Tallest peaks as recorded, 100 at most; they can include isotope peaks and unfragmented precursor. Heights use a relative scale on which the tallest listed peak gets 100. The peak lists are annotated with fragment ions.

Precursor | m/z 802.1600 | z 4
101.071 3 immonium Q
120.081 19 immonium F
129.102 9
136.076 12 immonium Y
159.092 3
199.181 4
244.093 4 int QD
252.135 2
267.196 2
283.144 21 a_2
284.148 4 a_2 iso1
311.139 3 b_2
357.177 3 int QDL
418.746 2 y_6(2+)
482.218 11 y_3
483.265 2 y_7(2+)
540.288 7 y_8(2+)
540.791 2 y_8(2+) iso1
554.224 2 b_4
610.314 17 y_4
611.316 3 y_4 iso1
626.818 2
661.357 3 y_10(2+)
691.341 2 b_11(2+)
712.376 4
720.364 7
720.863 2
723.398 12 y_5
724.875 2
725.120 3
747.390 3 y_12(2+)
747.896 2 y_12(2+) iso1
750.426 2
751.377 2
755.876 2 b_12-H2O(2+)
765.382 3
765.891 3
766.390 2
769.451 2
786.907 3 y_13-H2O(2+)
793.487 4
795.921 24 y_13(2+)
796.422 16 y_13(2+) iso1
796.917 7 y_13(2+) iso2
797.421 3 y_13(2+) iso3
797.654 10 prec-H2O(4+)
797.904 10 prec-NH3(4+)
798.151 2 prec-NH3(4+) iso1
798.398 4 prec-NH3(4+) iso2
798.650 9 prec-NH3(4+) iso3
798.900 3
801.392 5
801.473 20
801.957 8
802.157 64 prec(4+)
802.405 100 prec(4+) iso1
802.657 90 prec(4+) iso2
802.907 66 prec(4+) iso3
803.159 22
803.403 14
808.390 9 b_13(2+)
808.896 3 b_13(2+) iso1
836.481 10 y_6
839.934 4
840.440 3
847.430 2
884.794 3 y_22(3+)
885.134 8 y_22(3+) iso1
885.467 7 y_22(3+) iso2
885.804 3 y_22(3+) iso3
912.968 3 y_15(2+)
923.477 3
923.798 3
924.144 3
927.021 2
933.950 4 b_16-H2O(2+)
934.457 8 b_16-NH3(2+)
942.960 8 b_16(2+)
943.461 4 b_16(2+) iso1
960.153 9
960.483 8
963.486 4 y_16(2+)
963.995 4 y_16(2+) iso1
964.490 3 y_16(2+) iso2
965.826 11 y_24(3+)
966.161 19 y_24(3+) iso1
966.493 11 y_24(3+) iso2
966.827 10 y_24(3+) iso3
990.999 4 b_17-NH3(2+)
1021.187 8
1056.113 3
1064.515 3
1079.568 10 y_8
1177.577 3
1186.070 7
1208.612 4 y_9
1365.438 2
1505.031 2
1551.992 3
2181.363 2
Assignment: FYQDLKDRDVTFSPATIENELIKFC[Carbamidomethyl]R, probability 90%
Modifications: carbamidomethylation on C25
Elemental formula: C144H221N37O44S
Calculated monoisotopic mass: 3204.5914 Da
Mass error: +6.1 ppm
Matched intensity: 77%
Backbone bonds with an ion: 14 of 25
Protein: Mesencephalic astrocyte-derived neurotrophic factor (MANF, P55145)
Organism: Homo sapiens

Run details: Sample species: Homo sapiens. Conditions of this sample: strain: K562; material: cytoplasmic fraction; extract: total protein; method: nanoLC-MS/MS Q Exactive Plus, data-dependent; fraction: unfractionated. Digestion of the proteins employed trypsin. The spectra were recorded with HCD fragmentation.